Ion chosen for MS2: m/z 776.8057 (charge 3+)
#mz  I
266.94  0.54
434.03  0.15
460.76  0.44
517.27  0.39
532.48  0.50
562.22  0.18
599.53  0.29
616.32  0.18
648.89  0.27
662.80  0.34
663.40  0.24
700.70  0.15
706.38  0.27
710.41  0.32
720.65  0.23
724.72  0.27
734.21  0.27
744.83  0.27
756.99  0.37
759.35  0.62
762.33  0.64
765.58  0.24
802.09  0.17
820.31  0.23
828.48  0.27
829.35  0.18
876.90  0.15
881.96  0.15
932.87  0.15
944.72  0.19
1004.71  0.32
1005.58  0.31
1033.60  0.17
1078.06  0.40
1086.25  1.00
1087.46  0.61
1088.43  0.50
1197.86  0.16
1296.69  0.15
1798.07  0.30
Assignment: (tmt)-K(tmt)YAVLYQPLFDK(tmt)R
Estimated probability: 90%
Mods: a TMT 6/10/11-plex tag on the N-terminus, a TMT 6/10/11-plex tag on K1 and a TMT 6/10/11-plex tag on K12; Elemental formula: C103[13C]12H181N22[15N]3O25; Monoisotopic mass: 2327.3974 Da; Mass error: -0.9 ppm; Intensity explained: 25%; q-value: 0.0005; Protein match: Nucleosome assembly protein 1-like 1 (NAP1L1, P55209); Taxon: Homo sapiens; Measured neutral mass: 2327.395 Da; Residues whose order the peaks leave open: K1-V4, Y6-Q7, P8-D11
Peak labels:
ion	m/z
y2 +K(tmt)R	532.48
y2^2	266.94
y6	1004.71
b4^2	460.76
b5 +L	1033.60
b5^2	517.27
b7^2 +YQ	662.80
b12^2	1078.06

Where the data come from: Organism(s): Homo sapiens. Sample details: fraction: 17. Proteins were subjected to digestion with trypsin. Instrument and fragmentation method: Orbitrap Fusion Lumos, CID. The fragment scans are low resolution (about ±0.5 m/z).